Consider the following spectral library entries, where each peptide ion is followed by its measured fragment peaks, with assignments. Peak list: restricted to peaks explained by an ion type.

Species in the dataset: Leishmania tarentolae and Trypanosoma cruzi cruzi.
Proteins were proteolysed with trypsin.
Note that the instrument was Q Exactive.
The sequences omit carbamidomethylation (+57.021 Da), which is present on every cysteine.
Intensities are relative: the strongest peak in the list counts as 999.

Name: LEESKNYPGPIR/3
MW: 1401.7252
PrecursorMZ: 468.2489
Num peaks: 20
102.055 77 imm E
136.076 218 imm Y
175.119 123 y1
215.139 392 a2
216.135 104 internal SK
243.133 173 b2
270.169 117 y5++
330.175 41 internal SKN
372.174 50 b3
385.255 86 y3
442.277 245 y4
516.283 103 y9++
539.329 999 y5
571.799 84 y10-H2O++
580.805 98 y10++
636.322 183 y11-H2O++
701.341 64 b6
702.391 222 y6
799.400 58 y7-NH3
816.435 273 y7
How sure: 0.99

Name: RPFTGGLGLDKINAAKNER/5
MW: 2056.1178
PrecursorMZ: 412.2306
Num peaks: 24
143.118 928 internal GL-CO
171.113 248 internal GL
175.119 325 y1
254.162 977 b2
383.221 206 b3-H2O
386.880 241 y10+++
401.230 701 b3
418.205 371 y3
443.578 427 y12+++
458.253 549 y8++
500.281 198 y14+++
522.302 555 y9++
546.295 455 y4
571.301 238 y10-NH3++
579.814 999 y10++
588.324 210 a6
598.312 258 b6-H2O
616.322 494 b6
617.334 465 y5
656.358 188 y12-NH3++
664.865 968 y12++
688.370 400 y6
802.418 968 y7
915.501 542 y8
How sure: 0.99

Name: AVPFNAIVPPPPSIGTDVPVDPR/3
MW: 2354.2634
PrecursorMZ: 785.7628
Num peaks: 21
175.119 59 y1
272.171 999 y2
359.171 76 internal PFN
387.239 62 a4
415.234 78 b4
430.208 134 internal PFNA
458.239 56 internal VPFN
476.249 56 internal PPPPS
543.291 111 internal PFNAI
583.320 152 y5
600.313 39 b6
642.360 226 internal PFNAIV
675.358 40 y13++
682.388 74 y6
713.397 81 b7
723.882 38 y14++
772.409 94 y15++
812.466 66 b8
955.485 102 y9
1252.658 66 y12
1349.717 44 y13
How sure: 0.99

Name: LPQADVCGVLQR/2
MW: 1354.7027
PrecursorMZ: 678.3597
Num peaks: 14
101.071 408 imm Q
175.119 372 y1
183.150 407 a2
211.145 349 b2
297.155 399 internal PQA
416.262 196 y3
511.249 152 internal PQADV
572.352 445 y5
621.816 465 y11++
732.384 819 y6
831.448 469 y7
946.481 718 y8
1017.517 999 y9
1145.573 442 y10
How sure: 0.99

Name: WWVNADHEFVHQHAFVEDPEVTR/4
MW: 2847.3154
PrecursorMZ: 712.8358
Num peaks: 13
301.169 178 y5++
345.170 186 a2
373.165 123 b2
375.235 129 y3
504.280 88 y4
601.330 999 y5
650.319 81 y11++
716.357 118 y6
826.059 155 y21+++
845.397 188 y7
944.467 165 y8
1091.532 259 y9
1162.570 172 y10
How sure: 0.99